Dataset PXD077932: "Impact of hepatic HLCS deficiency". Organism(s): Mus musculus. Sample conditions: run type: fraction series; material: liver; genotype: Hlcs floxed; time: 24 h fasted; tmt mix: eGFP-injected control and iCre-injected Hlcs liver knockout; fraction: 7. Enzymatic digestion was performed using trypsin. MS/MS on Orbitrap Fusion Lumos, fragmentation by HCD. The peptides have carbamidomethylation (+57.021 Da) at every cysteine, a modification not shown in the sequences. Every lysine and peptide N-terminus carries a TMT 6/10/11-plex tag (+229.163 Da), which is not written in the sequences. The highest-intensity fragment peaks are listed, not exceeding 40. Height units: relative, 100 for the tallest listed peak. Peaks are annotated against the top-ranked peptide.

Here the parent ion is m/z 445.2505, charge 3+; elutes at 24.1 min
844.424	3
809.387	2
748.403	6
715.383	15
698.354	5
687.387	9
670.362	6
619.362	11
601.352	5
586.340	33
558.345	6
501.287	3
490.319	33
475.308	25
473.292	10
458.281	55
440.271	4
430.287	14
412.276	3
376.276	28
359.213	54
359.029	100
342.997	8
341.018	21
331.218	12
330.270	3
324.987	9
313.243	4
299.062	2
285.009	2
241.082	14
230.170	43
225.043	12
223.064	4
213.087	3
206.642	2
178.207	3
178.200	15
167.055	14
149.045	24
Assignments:
458.281: b2
359.213: b1
230.170: whole tag
490.319: y2
586.340: b3
376.276: y1
715.383: b4
430.287: a2
331.218: a1
619.362: y3
473.292: y2-NH3
687.387: a4
558.345: a3
748.403: y4
601.352: y3-H2O
698.354: b4-NH3
440.271: b2-H2O
844.424: b5
Suggested sequence: EVQEENK
Confidence: confident, 99%
Modified residues: only the fixed ones
Elemental formula: C51[13C]8H98N12[15N]2O20
Calculated mass: 1332.7291 Da
Error: +0.4 ppm
Explained intensity: 55%
Bond coverage: 6 of 6
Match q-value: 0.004
Precursor neutral mass: 1332.730 Da
Stretches of unproven order: none